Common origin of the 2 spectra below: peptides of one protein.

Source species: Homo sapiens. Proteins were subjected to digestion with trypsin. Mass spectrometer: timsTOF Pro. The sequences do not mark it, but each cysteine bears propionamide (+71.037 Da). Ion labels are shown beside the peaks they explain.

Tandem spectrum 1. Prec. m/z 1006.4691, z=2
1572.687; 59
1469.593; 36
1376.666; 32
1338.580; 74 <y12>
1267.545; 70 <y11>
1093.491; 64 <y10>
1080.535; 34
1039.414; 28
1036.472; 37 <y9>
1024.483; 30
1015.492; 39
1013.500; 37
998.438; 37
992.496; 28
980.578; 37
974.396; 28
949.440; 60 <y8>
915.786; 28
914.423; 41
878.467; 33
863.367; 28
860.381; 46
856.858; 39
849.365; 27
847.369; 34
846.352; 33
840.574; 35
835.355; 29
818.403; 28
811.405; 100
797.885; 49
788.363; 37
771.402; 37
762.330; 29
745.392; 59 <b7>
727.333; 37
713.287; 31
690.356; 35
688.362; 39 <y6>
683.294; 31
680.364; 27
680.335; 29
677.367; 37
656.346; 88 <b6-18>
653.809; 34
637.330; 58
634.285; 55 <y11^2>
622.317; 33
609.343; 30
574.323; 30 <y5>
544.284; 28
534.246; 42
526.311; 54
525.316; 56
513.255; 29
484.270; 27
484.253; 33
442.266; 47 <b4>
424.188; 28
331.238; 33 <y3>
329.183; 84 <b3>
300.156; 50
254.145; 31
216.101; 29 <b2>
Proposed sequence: SQLITMACGSCSNENALK
Assignment confidence: almost certain, 99%
Close rivals: none close

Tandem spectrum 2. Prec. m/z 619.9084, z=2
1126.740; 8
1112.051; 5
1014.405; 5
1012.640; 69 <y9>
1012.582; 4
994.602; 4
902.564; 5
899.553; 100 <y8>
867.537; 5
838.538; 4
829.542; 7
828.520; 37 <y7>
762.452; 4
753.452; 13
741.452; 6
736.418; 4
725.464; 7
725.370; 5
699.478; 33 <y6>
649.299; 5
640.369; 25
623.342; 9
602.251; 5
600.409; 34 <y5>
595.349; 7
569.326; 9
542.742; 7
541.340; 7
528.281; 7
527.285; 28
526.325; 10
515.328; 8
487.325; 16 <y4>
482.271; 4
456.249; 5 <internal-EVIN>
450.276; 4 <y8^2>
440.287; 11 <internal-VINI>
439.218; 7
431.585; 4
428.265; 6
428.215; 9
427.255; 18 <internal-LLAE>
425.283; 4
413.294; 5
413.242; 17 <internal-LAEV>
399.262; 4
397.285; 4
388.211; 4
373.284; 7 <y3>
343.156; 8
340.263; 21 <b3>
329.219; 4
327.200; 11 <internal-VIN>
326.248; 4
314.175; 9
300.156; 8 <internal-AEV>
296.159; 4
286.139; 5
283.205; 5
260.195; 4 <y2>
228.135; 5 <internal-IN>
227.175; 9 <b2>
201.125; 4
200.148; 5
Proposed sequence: LLLAEVINIIK
Assignment confidence: almost certain, 99%
Close rivals: none close

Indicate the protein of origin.
4-aminobutyrate aminotransferase, mitochondrial (ABAT, P80404).

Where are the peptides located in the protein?
SQLITMACGSCSNENALK (156-173), LLLAEVINIIK (390-400).

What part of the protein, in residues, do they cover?
A total of 29 of 500 residues (6%).